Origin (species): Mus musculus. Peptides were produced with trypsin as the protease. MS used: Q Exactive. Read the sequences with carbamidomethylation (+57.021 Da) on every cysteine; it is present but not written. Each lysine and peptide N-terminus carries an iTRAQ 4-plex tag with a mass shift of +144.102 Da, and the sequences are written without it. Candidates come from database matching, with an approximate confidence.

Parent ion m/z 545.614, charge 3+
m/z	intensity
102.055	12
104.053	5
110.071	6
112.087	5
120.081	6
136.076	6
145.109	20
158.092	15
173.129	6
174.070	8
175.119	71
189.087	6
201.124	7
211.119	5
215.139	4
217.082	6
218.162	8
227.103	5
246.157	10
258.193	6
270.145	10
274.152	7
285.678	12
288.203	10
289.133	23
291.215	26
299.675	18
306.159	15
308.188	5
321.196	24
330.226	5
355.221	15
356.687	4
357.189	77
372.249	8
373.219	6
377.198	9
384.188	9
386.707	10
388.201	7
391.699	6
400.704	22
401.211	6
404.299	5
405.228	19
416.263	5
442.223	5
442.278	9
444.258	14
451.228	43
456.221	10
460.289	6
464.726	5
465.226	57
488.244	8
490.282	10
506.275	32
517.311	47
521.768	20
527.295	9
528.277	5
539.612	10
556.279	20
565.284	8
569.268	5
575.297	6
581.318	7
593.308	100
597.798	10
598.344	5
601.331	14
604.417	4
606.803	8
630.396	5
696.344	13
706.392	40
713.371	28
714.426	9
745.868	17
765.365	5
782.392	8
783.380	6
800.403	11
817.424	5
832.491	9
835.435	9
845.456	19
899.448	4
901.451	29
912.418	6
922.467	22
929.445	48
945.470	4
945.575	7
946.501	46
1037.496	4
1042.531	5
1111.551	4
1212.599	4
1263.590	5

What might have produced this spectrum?
ARPEDSELSTVMR, 0.99

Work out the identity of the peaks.
m/z 102.055: E immonium
m/z 104.053: M immonium
m/z 112.087: R-NH3 immonium
m/z 145.109: cleaved tag
m/z 158.092: y1-NH3+
m/z 173.129: internal LS-CO
m/z 175.119: y1+
m/z 189.087: internal ST
m/z 201.124: internal LS
m/z 217.082: internal SE
m/z 227.103: internal PE
m/z 289.133: y2-NH3+
m/z 299.675: b4++
m/z 306.159: y2+
m/z 355.221: b2-NH3+
m/z 357.189: b5++
m/z 372.249: b2+
m/z 388.201: y3-NH3+
m/z 391.699: b6-H2O++
m/z 400.704: b6++
m/z 405.228: y3+
m/z 456.221: b7-H2O++
m/z 465.226: b7++
m/z 506.275: y4+
m/z 521.768: b8++
m/z 539.612: parent-H2O+++
m/z 556.279: b9-H2O++
m/z 565.284: b9++
m/z 575.297: y5-H2O+
m/z 581.318: b4-NH3+
m/z 593.308: y5+
m/z 598.344: b4+
m/z 606.803: b10-H2O++
m/z 696.344: b5-NH3+
m/z 706.392: y6+
m/z 713.371: b5+
m/z 782.392: b6-H2O+
m/z 783.380: b6-NH3+
m/z 800.403: b6+
m/z 817.424: y7-H2O+
m/z 835.435: y7+
m/z 901.451: a7+
m/z 912.418: b7-NH3+
m/z 922.467: y8+
m/z 929.445: b7+
m/z 1037.496: y9+
m/z 1042.531: b8+
m/z 1111.551: b9-H2O+
m/z 1212.599: b10-H2O+
m/z 1263.590: y11+

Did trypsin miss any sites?
It has none.

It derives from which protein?
Dynein axonemal heavy chain 8 (Dnah8, Q91XQ0), residues 2278 to 2290.

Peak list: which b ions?
b2, b4, b5, b6, b7, b8 and b9.

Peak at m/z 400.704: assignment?
The ion observed at m/z 400.704 is b6++. It represents the first 6 residues (ARPEDS), charge 2+.